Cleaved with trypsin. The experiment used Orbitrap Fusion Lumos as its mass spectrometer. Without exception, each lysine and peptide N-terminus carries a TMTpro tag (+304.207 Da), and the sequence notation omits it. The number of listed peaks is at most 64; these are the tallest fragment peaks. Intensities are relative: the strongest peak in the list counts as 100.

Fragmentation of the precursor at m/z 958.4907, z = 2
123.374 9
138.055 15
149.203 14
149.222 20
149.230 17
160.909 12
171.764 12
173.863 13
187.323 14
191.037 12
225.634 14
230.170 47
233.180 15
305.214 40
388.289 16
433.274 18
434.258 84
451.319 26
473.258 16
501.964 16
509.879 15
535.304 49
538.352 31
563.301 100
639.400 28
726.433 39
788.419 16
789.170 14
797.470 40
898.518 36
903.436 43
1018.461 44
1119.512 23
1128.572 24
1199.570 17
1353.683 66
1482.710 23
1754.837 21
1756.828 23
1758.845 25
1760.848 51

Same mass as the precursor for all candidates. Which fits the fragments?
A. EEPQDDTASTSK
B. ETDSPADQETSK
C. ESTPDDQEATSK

A fits best. b and y ions matched in the spectrum: 14 for A, 6 for B and 5 for C.

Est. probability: 99%
Assignments:
451.32: y1
538.35: y2
639.40: y3
726.43: y4
797.47: y5
898.52: y6
1128.57: y8
1353.68: y10
434.26: b1
563.30: b2
788.42: b4
903.44: b5
1018.46: b6
1119.51: b7
535.30: a2
305.21: whole tag